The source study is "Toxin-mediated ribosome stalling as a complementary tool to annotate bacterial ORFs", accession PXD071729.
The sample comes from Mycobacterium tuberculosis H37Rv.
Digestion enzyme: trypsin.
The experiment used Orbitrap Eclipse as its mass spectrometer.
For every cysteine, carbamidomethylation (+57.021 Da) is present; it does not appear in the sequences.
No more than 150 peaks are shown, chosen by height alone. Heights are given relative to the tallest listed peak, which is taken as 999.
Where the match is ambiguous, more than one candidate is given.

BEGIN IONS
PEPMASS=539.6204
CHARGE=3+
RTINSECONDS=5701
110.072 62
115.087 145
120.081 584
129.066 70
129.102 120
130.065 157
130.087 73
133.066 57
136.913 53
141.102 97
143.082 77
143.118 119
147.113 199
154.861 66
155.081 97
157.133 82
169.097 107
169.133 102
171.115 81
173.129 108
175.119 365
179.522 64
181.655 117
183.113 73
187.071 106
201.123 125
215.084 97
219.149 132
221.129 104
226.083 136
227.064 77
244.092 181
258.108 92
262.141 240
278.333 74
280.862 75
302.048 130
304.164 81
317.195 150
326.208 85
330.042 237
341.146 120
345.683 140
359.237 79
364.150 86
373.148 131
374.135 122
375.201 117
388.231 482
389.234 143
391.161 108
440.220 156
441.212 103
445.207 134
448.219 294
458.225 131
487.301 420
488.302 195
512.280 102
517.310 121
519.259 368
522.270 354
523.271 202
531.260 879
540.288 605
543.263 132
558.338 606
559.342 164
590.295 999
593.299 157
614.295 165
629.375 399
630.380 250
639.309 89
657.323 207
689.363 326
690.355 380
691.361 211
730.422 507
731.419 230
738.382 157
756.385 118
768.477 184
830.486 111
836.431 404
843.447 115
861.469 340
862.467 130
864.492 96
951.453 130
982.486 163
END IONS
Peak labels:
129.07  b2
175.12  y1
258.11  b3
317.20  y3
341.15  b4-H2O
388.23  y4
389.23  y4 iso1
440.22  b5-H2O
458.23  b5
487.30  y5
488.30  y5 iso1
558.34  y6
559.34  y6 iso1
629.38  y7
630.38  y7 iso1
639.31  b8-H2O
657.32  b8
730.42  y8
731.42  y8 iso1
738.38  b9-H2O
756.39  b9
843.45  y9-H2O
861.47  y9
862.47  y9 iso1
ID: AGETVGAAVMTAAVAAAR
Confidence: near certain, 99%
Molecular formula: C67H117N21O23S; Calculated monoisotopic mass: 1615.8352 Da; Share of listed intensity explained: 32%; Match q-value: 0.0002; From protein: UDP-N-acetylmuramoylalanine--D-glutamate ligase (murD, P9WJL5); Organism: Mycobacterium tuberculosis; Precursor neutral mass: 1615.839 Da; Order taken from the database: A1-G2, T4-V5, G6-A8